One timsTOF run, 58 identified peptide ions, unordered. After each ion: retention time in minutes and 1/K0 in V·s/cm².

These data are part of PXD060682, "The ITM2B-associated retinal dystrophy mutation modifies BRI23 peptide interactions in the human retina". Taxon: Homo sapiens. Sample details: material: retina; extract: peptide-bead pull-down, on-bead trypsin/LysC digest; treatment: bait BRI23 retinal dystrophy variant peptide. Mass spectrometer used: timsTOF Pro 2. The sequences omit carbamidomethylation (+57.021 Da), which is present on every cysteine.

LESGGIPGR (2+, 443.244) RT 10.8 min; 1/K0 = 0.787
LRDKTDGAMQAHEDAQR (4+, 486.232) RT 6.0 min; 1/K0 = 0.825
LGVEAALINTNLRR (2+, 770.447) RT 29.7 min; 1/K0 = 1.116
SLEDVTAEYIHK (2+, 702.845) RT 26.7 min; 1/K0 = 1.023
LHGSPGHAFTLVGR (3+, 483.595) RT 17.0 min; 1/K0 = 0.845
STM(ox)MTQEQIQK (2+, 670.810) RT 9.2 min; 1/K0 = 0.950
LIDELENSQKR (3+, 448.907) RT 14.1 min; 1/K0 = 0.782
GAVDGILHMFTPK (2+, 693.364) RT 39.4 min; 1/K0 = 1.031
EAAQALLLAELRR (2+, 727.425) RT 34.7 min; 1/K0 = 1.085
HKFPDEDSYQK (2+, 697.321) RT 8.8 min; 1/K0 = 0.963
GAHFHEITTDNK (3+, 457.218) RT 8.1 min; 1/K0 = 0.750
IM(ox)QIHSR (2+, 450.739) RT 5.3 min; 1/K0 = 0.797
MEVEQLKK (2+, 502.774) RT 10.0 min; 1/K0 = 0.847
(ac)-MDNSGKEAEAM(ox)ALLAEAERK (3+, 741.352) RT 37.6 min; 1/K0 = 1.015
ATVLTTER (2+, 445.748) RT 10.0 min; 1/K0 = 0.806
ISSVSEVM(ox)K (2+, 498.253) RT 15.3 min; 1/K0 = 0.819
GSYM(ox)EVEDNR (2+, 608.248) RT 12.9 min; 1/K0 = 0.913
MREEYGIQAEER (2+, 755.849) RT 12.6 min; 1/K0 = 1.029
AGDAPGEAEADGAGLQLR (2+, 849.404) RT 21.2 min; 1/K0 = 1.091
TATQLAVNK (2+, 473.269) RT 9.3 min; 1/K0 = 0.809
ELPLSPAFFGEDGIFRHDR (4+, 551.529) RT 39.4 min; 1/K0 = 0.838
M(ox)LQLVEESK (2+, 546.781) RT 21.5 min; 1/K0 = 0.885
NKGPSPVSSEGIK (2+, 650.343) RT 9.0 min; 1/K0 = 0.940
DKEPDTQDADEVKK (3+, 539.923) RT 6.4 min; 1/K0 = 0.820
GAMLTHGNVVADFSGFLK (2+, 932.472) RT 38.4 min; 1/K0 = 1.202
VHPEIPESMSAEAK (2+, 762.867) RT 17.2 min; 1/K0 = 1.057
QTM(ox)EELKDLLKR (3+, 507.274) RT 29.8 min; 1/K0 = 0.785
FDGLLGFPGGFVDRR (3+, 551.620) RT 38.4 min; 1/K0 = 0.829
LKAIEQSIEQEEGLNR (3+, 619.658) RT 22.5 min; 1/K0 = 0.888
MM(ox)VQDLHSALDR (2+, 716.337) RT 23.9 min; 1/K0 = 1.043
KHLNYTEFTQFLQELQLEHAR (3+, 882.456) RT 40.3 min; 1/K0 = 1.106
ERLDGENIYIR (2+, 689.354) RT 19.7 min; 1/K0 = 0.995
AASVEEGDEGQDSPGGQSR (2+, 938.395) RT 7.7 min; 1/K0 = 1.086
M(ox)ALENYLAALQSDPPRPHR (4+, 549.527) RT 36.6 min; 1/K0 = 0.815
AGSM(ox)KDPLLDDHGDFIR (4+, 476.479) RT 27.0 min; 1/K0 = 0.825
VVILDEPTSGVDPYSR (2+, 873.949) RT 28.8 min; 1/K0 = 1.137
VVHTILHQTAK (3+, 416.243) RT 7.6 min; 1/K0 = 0.765
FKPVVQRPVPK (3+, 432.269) RT 11.3 min; 1/K0 = 0.825
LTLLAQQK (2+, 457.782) RT 18.4 min; 1/K0 = 0.833
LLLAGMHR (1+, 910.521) RT 37.3 min; 1/K0 = 1.236
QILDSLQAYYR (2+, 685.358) RT 32.9 min; 1/K0 = 1.000
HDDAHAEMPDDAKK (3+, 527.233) RT 5.6 min; 1/K0 = 0.811
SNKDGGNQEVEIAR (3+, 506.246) RT 8.9 min; 1/K0 = 0.780
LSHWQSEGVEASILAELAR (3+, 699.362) RT 40.6 min; 1/K0 = 0.989
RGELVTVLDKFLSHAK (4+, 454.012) RT 39.5 min; 1/K0 = 0.770
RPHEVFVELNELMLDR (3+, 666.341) RT 36.7 min; 1/K0 = 0.876
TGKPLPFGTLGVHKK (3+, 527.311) RT 16.8 min; 1/K0 = 0.886
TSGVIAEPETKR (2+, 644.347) RT 9.1 min; 1/K0 = 0.991
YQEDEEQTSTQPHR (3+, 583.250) RT 6.5 min; 1/K0 = 0.848
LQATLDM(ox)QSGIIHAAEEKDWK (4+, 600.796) RT 32.8 min; 1/K0 = 0.874
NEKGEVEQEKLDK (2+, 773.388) RT 6.3 min; 1/K0 = 1.019
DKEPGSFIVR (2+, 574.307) RT 17.5 min; 1/K0 = 0.914
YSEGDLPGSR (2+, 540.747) RT 12.5 min; 1/K0 = 0.868
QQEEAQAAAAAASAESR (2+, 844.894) RT 14.8 min; 1/K0 = 1.068
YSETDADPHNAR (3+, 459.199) RT 6.5 min; 1/K0 = 0.782
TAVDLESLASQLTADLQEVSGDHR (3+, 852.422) RT 42.4 min; 1/K0 = 1.057
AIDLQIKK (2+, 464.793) RT 15.7 min; 1/K0 = 0.830
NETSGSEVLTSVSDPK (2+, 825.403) RT 18.6 min; 1/K0 = 1.085